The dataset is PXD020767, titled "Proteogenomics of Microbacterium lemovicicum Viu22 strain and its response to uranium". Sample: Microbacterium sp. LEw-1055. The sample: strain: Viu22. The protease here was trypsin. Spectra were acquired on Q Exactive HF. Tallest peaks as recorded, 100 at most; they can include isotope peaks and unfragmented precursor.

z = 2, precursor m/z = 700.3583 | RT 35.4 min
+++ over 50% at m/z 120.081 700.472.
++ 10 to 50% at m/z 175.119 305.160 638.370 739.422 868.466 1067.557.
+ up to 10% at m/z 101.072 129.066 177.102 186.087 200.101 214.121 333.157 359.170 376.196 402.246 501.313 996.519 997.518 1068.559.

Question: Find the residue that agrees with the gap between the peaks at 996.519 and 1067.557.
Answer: gap=71.038; residue=alanine (A); residue mass=71.037

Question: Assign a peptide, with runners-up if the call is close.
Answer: AGGFAQETHVNIR
Estimated confidence: very strong, 99%

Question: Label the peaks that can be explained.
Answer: a2 101.072; Imm-F 120.081; b2 129.066; y1 175.119; b3 186.087; int. AQ 200.101; a4 305.160; b4 333.157; y3 402.246; y4 501.313; y5 638.370; y6 739.422; y7 868.466; y8 996.519; y8 M+1 997.518; y9 1067.557; y9 M+1 1068.559

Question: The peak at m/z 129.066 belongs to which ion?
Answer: At m/z 129.066: b2, corresponding to the first 2 residues (AG), charge 1+.

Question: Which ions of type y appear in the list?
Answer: y1, y3, y4, y5, y6, y7, y8 and y9.

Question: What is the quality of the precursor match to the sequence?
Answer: The m/z calculates to 700.3575, so the error is +1.2 ppm.

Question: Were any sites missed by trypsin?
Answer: It has none.